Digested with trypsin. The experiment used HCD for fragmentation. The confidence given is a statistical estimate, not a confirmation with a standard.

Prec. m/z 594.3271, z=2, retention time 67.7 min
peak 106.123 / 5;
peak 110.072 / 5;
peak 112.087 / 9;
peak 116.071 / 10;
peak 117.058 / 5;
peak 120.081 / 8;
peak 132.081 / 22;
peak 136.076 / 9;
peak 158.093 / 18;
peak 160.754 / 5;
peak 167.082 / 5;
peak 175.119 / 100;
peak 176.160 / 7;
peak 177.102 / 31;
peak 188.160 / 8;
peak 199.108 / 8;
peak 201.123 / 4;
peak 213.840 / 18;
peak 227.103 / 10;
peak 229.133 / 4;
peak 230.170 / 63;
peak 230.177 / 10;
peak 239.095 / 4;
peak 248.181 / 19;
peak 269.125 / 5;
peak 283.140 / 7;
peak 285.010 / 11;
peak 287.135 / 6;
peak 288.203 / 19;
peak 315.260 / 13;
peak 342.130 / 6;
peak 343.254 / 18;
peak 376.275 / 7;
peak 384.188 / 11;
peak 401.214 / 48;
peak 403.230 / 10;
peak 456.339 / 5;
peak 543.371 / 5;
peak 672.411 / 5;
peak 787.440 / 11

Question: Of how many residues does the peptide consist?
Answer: 8 amino acid residues.

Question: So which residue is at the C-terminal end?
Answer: Arginine, symbol R.

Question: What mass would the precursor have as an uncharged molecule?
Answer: Result 1186.640 Da; calc: (m/z − 1.00728) × 2.

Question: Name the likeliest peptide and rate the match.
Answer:
* [TMT6plex]-LLSEDPER (confidence 99%)

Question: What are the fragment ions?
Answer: 112.087: imm(R-NH3), 158.093: y1-NH3, 175.119: y1, 199.108: int. PE-CO, 201.123: int. LS, 227.103: int. PE, 230.170: whole tag, 287.135: y2-NH3, 315.260: a1, 342.130: int. EDP, 343.254: b1, 384.188: y3-NH3, 401.214: y3, 456.339: b2, 543.371: b3, 672.411: b4, 787.440: b5

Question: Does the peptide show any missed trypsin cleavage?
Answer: Count: 0.